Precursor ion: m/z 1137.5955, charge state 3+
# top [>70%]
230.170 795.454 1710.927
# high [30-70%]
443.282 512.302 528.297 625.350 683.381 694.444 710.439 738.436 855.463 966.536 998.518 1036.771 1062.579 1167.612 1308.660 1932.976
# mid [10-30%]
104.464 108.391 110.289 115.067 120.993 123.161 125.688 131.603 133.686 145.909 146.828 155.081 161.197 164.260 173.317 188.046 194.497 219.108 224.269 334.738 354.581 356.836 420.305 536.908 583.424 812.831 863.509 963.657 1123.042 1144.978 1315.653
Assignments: 683.381 (y7) | 966.536 (y10 +P[Oxidation]GL) | 1167.612 (y13 +GGS) | 1710.927 (y16 +K[TMT6plex]GE) | 998.518 (y19 2+ +P[Oxidation]GD) | 1308.660 (y26 2+) | 528.297 (b4) | 625.350 (b5 +P) | 738.436 (b6 +I) | 795.454 (b7 +G) | 1062.579 (b10 +PP[Oxidation]G) | 443.282 (a3) | 710.439 (a6) | 230.170 (intact tag)
Proposed sequence: [TMT6plex]-GP[Oxidation]AGPIGPP[Oxidation]GPAGQP[Oxidation]GDK[TMT6plex]GEGGSP[Oxidation]GLP[Oxidation]GIAGPR
Confidence: unlikely, 25%
Other contenders: [TMT6plex]-GPAGP[Oxidation]IGPP[Oxidation]GPAGQP[Oxidation]GDK[TMT6plex]GEGGSP[Oxidation]GLP[Oxidation]GIAGPR [unlikely, 5%]; something else [likely, 70%]
The fragments leave the site open.
Observed mass: 3409.765 Da

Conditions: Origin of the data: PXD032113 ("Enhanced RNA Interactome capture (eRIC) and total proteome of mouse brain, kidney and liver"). This sample is of Mus musculus origin. Conditions of this sample: strain: C57BL/6J; genotype: wild type. Proteolytic enzyme: trypsin. Measurements were performed with Orbitrap Fusion Lumos as the instrument.